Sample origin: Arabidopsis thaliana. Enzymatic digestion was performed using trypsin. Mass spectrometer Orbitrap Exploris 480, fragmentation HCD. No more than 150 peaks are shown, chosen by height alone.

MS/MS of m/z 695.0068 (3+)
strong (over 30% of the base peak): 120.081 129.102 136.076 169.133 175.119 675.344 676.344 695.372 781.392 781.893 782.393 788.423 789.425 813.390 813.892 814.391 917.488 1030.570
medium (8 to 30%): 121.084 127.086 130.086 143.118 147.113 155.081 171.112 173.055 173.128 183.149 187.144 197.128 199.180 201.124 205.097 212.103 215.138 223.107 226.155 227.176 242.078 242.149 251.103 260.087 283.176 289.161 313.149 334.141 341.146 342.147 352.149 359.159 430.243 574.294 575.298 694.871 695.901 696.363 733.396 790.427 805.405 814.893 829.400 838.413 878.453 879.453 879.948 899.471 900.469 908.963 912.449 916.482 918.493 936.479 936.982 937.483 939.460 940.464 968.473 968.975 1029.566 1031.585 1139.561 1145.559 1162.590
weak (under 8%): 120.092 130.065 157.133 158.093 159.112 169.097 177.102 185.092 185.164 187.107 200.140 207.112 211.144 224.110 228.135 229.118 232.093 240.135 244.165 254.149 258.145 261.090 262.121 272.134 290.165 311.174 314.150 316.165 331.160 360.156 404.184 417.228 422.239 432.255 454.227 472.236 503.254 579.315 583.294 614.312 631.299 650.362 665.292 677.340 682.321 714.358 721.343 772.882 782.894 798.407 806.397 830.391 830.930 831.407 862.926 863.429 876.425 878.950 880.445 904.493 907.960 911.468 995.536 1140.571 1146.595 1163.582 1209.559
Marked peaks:
imm. F	120.08
imm. F M+1	121.08
imm. Y	136.08
y1-NH3	158.09
y1	175.12
a2	177.10
b2	205.10
internal GGP	212.10
internal SVA-H2O	240.14
internal GPV	254.15
internal SVA	258.15
b3	262.12
internal GGPV	311.17
internal PYR	417.23
y4	432.26
y6	650.36
internal PYRPAE	714.36
y7-CH4SO	733.40
y14-CH4SO++	781.39
y14-CH4SO++ M+1	781.89
y14-CH4SO++ M+2	782.39
y14-CH4SO++ M+3	782.89
y14++	813.39
y14++ M+1	813.89
y14++ M+2	814.39
y14++ M+3	814.89
y15-CH4SO++	830.93
y15++	862.93
y15++ M+1	863.43
y18-CH4SO++	936.48
y18-CH4SO++ M+1	936.98
y18-CH4SO++ M+2	937.48
y18++	968.47
y18++ M+1	968.98
y11-CH4SO	1145.56
y11	1209.56
Proposed peptides:
* FGGPVPYRPAEDM[Oxidation]AFSVAR (99%)
Modifications: oxidation on M13
Chemical formula: C94H139N25O27S
Theoretical neutral mass: 2081.9993 Da
Precursor error: -0.3 ppm
Probable second peptide in the scan: DGSVLQLTAVDNR, charge 2, m/z 694.36; its peaks: b2 173.06, b3 260.09, y2 289.16, b4 359.16, y4 503.25, y5 574.29, y6 675.34, y7 788.42, y8 916.48, y9 1029.57